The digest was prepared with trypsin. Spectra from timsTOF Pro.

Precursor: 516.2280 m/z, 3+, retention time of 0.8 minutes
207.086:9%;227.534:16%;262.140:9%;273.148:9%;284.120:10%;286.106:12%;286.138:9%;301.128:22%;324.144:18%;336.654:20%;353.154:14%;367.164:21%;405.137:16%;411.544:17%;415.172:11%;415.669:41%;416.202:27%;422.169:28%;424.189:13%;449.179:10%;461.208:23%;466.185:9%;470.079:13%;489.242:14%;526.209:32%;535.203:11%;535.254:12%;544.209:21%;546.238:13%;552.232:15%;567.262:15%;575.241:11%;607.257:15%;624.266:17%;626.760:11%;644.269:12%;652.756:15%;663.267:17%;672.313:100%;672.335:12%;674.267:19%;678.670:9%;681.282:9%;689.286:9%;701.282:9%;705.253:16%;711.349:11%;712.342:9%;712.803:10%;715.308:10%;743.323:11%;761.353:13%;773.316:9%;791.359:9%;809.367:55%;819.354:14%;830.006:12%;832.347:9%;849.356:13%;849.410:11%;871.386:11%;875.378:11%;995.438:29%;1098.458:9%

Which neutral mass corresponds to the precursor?
1545.662 Da, calculated as (m/z − 1.00728) × 3.

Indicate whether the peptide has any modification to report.
Yes, it carries carbamidomethylation on C9.

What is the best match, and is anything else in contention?
NHYHWHHLC[+57.0215]DK
Assignment confidence: 99%

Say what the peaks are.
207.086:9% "none";227.534:16% "none";262.140:9% "y2";273.148:9% "none";284.120:10% "none";286.106:12% "none";286.138:9% "none";301.128:22% "none";324.144:18% "none";336.654:20% "none";353.154:14% "none";367.164:21% "none";405.137:16% "y3-NH3";411.544:17% "none";415.172:11% "b3";415.669:41% "none";416.202:27% "none";422.169:28% "y3";424.189:13% "none";449.179:10% "none";461.208:23% "none";466.185:9% "none";470.079:13% "none";489.242:14% "none";526.209:32% "internal HLC[+57.0215]D";535.203:11% "b4-NH3";535.254:12% "y4";544.209:21% "none";546.238:13% "none";552.232:15% "b4";567.262:15% "none";575.241:11% "none";607.257:15% "none";624.266:17% "internal HYHW";626.760:11% "none";644.269:12% "none";652.756:15% "none";663.267:17% "none";672.313:100% "y5";672.335:12% "none";674.267:19% "none";678.670:9% "none";681.282:9% "none";689.286:9% "none";701.282:9% "none";705.253:16% "none";711.349:11% "none";712.342:9% "none";712.803:10% "none";715.308:10% "none";743.323:11% "none";761.353:13% "none";773.316:9% "none";791.359:9% "y6-H2O";809.367:55% "y6";819.354:14% "none";830.006:12% "none";832.347:9% "none";849.356:13% "none";849.410:11% "none";871.386:11% "none";875.378:11% "b6";995.438:29% "y7";1098.458:9% "none"

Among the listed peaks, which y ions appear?
y2, y3, y4, y5, y6 and y7.